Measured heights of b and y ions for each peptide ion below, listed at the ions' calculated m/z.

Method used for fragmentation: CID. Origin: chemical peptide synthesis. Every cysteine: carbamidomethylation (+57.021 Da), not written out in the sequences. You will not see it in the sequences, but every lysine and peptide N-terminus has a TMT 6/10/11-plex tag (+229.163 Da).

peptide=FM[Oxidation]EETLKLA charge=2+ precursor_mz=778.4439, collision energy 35
377.239 20 b1
560.397 20 y3
677.378 100 b7²⁺
733.920 100 b8²⁺
903.571 40 y6

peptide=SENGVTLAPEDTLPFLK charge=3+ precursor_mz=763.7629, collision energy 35
245.184 1 y2²⁺
367.244 6 y4²⁺
376.276 11 y1
423.786 1 y5²⁺
446.245 1 b2
489.360 5 y2
531.823 2 y7²⁺
560.288 3 b3
617.309 3 b4
636.428 9 y3
644.871 18 y9²⁺
680.390 4 y10²⁺
716.378 10 b5
733.481 100 y4
736.932 24 y11²⁺
787.456 2 y12²⁺
817.425 4 b6
846.565 5 y5
865.500 3 y14²⁺
922.522 2 y15²⁺
930.509 12 b7
987.043 1 y16²⁺
1001.547 53 b8
1062.640 1 y7
1227.642 2 b10
1288.735 3 y9
1556.801 5 b13

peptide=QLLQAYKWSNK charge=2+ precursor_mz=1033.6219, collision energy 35
358.229 43 b1
376.276 33 y1
471.313 46 b2
490.319 7 y2
577.351 35 y3
584.397 67 b3
642.379 14 y6²⁺
652.411 12 b7²⁺
677.898 9 y7²⁺
712.456 100 b4
741.927 14 y8²⁺
745.450 9 b8²⁺
763.430 87 y4
783.493 75 b5
788.966 12 b9²⁺
798.469 15 y9²⁺
845.988 53 b10²⁺
855.011 64 y10²⁺
946.556 53 b6
1120.688 58 y5
1283.751 70 y6
1303.814 60 b7
1354.788 78 y7
1482.847 79 y8
1489.893 31 b8
1576.925 7 b9
1595.931 50 y9
1690.968 56 b10
1709.015 44 y10

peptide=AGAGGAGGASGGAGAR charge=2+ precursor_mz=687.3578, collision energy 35
301.207 36 b1
303.178 2 y3
358.229 39 b2
374.215 3 y4
429.266 48 b3
431.236 6 y5
444.718 5 y12²⁺
473.228 2 y13²⁺
486.287 25 b4
488.258 12 y6
537.258 2 y15²⁺
543.309 44 b5
575.290 30 y7
614.346 44 b6
646.327 12 y8
671.367 44 b7
703.348 19 y9
728.389 26 b8
760.370 52 y10
799.426 44 b9
831.407 18 y11
886.458 29 b10
888.428 33 y12
943.479 14 b11
945.450 100 y13
1000.501 21 b12
1016.487 30 y14
1071.538 26 b13
1073.508 91 y15
1128.560 17 b14
1199.597 28 b15

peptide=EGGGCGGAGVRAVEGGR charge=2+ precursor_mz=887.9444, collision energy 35
289.162 14 y3
359.213 6 b1
416.234 1 b2
418.204 2 y4
473.256 1 b3
486.273 1 y10²⁺
517.273 2 y5
530.277 2 b4
543.294 2 y12²⁺
588.310 8 y6
594.293 2 b11²⁺
623.309 1 y13²⁺
651.820 2 y14²⁺
679.346 2 b13²⁺
680.331 3 y15²⁺
690.308 5 b5
708.842 100 y16²⁺
744.411 15 y7
747.329 5 b6
772.378 6 b15²⁺
800.889 17 b16²⁺
804.351 5 b7
843.480 19 y8
875.388 3 b8
932.409 6 b9
971.538 2 y10
1028.560 2 y11
1031.478 3 b10
1085.581 2 y12
1187.579 6 b11
1245.612 1 y13
1258.616 2 b12
1357.684 5 b13
1416.676 5 y16
1486.727 35 b14
1543.748 2 b15
1600.770 8 b16

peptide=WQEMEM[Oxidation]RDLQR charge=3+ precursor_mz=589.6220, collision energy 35
416.250 75 b1
417.716 50 y6²⁺
547.758 50 y8²⁺
673.351 75 b3
676.308 100 y10²⁺
796.874 50 b10²⁺
933.434 75 b5

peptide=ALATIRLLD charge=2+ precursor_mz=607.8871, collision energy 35
247.129 2 y2
301.207 19 b1
315.203 9 y5²⁺
360.213 1 y3
414.291 24 b2
428.284 93 b6²⁺
457.787 5 y8²⁺
484.826 45 b7²⁺
485.328 36 b3
516.314 5 y4
541.368 100 b8²⁺
586.376 56 b4
629.398 5 y5
699.460 13 b5
730.446 10 y6
801.483 21 y7
855.561 1 b6
914.567 23 y8
968.645 3 b7

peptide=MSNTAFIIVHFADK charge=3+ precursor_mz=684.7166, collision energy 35
355.208 1 y4²⁺
361.211 2 b1
376.276 85 y1
423.737 38 y5²⁺
448.243 1 b2
473.271 24 y6²⁺
491.303 26 y2
529.813 7 y7²⁺
562.340 83 y3
586.355 7 y8²⁺
659.890 10 y9²⁺
663.333 44 b4
672.371 57 b10²⁺
695.408 1 y10²⁺
709.408 100 y4
734.370 45 b5
745.905 54 b11²⁺
781.424 22 b12²⁺
802.954 3 y12²⁺
838.937 30 b13²⁺
846.467 78 y5
881.439 54 b6
945.536 20 y6
994.523 40 b7
1058.620 6 y7
1107.607 23 b8
1206.675 38 b9